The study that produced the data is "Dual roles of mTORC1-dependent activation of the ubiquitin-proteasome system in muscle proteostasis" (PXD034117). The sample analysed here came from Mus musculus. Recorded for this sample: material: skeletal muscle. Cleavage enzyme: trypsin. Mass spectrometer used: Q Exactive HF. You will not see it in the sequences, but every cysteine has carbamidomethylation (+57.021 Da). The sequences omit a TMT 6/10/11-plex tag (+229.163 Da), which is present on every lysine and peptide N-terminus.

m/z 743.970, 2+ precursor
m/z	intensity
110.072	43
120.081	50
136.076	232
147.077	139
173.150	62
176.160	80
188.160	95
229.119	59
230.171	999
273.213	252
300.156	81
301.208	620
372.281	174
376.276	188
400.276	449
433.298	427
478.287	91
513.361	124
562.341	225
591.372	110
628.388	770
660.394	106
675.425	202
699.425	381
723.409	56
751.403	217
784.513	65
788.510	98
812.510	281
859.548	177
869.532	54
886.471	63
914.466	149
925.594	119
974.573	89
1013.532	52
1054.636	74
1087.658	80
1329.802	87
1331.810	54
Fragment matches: 376.276: y1 +K, 433.298: y2 +G, 562.341: y3 +E, 675.425: y4 +L, 788.510: y5 +L, 859.548: y6 +A, 974.573: y7 +D, 1087.658: y8 +L, 301.208: b1 +A, 400.276: b2 +V, 513.361: b3 +L, 628.388: b4 +D, 699.425: b5 +A, 812.510: b6 +L, 925.594: b7 +L, 1054.636: b8 +E, 273.213: a1, 372.281: a2, 784.513: a6, 229.119: LD internal, 300.156: LDA internal, 230.171: cleaved tag
Top candidate: AVLDALLEGK (prob. 0.99)
Cleavages seen: 9 of 9; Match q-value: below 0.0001; Observed mass: 1485.925 Da; Order not shown by the fragments: none